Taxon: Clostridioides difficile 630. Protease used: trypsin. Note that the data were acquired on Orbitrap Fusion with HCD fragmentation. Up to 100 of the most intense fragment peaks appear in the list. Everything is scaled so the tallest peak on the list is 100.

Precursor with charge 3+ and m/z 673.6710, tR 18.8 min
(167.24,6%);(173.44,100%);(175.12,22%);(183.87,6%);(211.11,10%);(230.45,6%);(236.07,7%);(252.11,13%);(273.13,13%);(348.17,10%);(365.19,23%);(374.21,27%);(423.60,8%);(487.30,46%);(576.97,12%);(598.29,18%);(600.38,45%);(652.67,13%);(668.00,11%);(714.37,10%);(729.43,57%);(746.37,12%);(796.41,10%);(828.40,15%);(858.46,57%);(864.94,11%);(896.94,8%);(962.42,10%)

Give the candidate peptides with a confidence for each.
1) LNHYKDM[Oxidation]DKEEIIAQR (prob. 99%)

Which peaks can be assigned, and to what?
- 175.12: y1 +R
- 374.21: y3 +AQ
- 487.30: y4 +I
- 600.38: y5 +I
- 729.43: y6 +E
- 858.46: y7 +E
- 746.37: y12++
- 365.19: b3 +LNH
- 714.37: y12-CH4SO++
- 211.11: b2-NH3
- 348.17: b3-NH3
- 668.00: prec-NH3+++
- 252.11: internal NH